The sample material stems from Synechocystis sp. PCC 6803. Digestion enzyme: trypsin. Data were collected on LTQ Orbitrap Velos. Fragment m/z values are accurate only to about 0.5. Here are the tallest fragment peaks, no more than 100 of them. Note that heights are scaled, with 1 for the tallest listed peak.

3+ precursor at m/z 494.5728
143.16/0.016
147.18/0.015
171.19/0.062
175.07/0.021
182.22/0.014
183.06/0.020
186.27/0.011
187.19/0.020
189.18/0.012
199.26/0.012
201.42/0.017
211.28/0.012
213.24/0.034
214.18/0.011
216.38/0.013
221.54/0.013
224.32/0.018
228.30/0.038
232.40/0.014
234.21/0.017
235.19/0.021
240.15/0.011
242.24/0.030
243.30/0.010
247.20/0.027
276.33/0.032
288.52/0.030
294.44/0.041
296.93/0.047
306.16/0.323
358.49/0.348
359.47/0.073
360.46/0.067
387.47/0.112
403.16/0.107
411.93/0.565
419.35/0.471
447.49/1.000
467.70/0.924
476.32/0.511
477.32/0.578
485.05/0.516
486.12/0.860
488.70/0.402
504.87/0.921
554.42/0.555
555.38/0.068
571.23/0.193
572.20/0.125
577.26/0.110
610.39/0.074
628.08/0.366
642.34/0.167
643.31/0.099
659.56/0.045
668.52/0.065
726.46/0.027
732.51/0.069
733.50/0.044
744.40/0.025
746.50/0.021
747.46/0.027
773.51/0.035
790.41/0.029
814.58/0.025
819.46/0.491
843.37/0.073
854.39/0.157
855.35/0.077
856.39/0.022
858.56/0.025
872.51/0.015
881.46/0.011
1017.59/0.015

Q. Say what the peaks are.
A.
mz,ion
610.39,y5
411.93,y7^2+ +PD
504.87,y9^2+ +DA
554.42,y10^2+ +V
628.08,y11^2+ +M[Oxidation]
228.30,b2 +QV
571.23,b5-18
642.34,b6-18
854.39,b8-18
403.16,y7-17^2+ or y7-18^2+
447.49,y8^2+ or y4
488.70,precursor-18^3+
855.35,b8-18 iso1

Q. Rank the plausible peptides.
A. QVM[Oxidation]VDAPDYSGRK, near certain

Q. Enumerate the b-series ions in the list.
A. b2.

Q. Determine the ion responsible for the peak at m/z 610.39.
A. It is y5 at m/z 610.39: the last 5 residues (YSGRK), charge 1+.

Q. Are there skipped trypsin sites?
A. Missed sites: 1, after R12.

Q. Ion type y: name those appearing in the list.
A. y5, y7, y9, y10 and y11.